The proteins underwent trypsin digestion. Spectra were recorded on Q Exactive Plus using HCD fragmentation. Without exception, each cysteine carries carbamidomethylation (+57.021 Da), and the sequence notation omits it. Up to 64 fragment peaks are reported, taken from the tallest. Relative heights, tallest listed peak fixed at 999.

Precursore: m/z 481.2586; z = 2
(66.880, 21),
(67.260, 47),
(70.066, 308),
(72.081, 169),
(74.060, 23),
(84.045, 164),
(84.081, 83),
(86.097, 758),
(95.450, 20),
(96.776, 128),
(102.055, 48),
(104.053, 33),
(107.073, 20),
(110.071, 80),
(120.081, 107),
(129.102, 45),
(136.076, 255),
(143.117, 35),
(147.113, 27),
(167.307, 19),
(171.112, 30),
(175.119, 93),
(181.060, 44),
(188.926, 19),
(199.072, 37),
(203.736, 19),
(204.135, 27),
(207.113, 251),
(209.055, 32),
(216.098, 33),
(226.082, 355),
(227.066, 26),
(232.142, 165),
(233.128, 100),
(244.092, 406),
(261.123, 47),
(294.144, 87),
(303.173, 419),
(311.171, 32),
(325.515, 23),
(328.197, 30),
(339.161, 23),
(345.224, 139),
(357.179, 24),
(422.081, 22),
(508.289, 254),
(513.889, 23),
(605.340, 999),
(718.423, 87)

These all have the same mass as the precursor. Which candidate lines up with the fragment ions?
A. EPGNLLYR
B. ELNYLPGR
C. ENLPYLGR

ENLPYLGR, choice C. b and y ion matches: 1 for A, 5 for B and 9 for C.

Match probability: 99%
Peak identities: imm P 70.066; imm E-H2O 84.045; imm L/I 86.097; a1 102.055; imm Y 136.076; LG-CO internal 143.117; LG internal 171.112; y1 175.119; a2 216.098; b2-H2O 226.082; b2-NH3 227.066; y2 232.142; PY-CO internal 233.128; b2 244.092; PY internal 261.123; y5^2 303.173; y3-NH3 328.197; y3 345.224; b3 357.179; y4 508.289; y5 605.340; y6 718.423